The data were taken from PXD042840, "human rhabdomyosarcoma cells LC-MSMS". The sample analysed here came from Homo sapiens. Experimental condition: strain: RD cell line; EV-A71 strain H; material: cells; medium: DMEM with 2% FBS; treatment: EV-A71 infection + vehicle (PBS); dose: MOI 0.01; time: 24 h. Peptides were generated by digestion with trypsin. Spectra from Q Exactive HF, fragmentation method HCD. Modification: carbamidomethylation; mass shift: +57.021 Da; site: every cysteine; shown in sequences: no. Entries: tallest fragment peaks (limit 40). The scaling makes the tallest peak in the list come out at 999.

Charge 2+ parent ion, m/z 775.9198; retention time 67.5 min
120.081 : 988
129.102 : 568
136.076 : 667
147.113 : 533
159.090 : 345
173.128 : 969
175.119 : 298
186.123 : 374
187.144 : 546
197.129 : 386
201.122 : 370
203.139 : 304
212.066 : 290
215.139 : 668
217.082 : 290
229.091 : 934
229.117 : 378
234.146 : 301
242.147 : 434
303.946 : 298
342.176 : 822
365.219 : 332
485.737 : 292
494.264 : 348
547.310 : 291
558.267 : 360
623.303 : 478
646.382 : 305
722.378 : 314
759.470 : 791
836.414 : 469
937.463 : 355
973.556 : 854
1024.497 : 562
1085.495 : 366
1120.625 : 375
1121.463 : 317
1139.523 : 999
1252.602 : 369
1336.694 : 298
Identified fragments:
* 147.113 = y1
* 234.146 = y2
* 547.310 = y5
* 646.382 = y6
* 759.470 = y7
* 973.556 = y9
* 1120.625 = y10
* 1336.694 = y12
* 215.139 = b2
* 129.102 = y1-H2O
* 197.129 = b2-H2O
* 187.144 = a2
* 120.081 = immonium F
Candidate: LTTDFN[Deamidated]VIVEALSK
Conf.: very likely, 95%
PTMs: deamidation on N6
Molecular formula: C70H115N15O24
Calculated monoisotopic mass: 1549.8239 Da
Precursor error: +0.7 ppm
Intensity explained: 36%
Bonds covered: 8 of 13
Organism: Homo sapiens